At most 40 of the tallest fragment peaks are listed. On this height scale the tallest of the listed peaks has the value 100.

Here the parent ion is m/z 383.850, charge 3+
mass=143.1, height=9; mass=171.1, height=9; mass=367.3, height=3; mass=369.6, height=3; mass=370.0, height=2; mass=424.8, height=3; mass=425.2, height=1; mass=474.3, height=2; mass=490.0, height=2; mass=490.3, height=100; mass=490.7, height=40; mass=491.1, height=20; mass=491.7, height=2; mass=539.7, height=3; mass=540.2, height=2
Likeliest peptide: AVMDQGYTHK - fairly confident, 90%
Elemental formula: C49H76N14O16S | Matched intensity: 60% | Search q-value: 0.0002 | Source protein: Elongation factor G (fusA, Q8G5B6) | Residues: 500-509 | Taxon: Bifidobacterium longum
Annotated peaks: 143.1 = a2, 171.1 = b2, 490.3 = y8²⁺, 539.7 = y9²⁺

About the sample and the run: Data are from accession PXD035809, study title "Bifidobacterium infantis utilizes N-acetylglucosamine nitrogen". Species listed for the study: Bifidobacterium longum subsp. infantis and Bifidobacterium longum subsp. infantis ATCC 15697 = JCM 1222 = DSM 20088. Mid-exponential cell pellets, PBS-washed, lysed in SDS and sonicated; S-Trap reduction, alkylation and trypsin digestion; ZipTip C18 cleanup; Easy-nLC 1000 nanoLC on Orbitrap Fusion, label-free, PEAKS search with 15N as a variable modification. Proteins were subjected to digestion with trypsin. The spectra were recorded on Orbitrap Fusion. Fragments were measured at unit resolution, so match them within 0.5 m/z.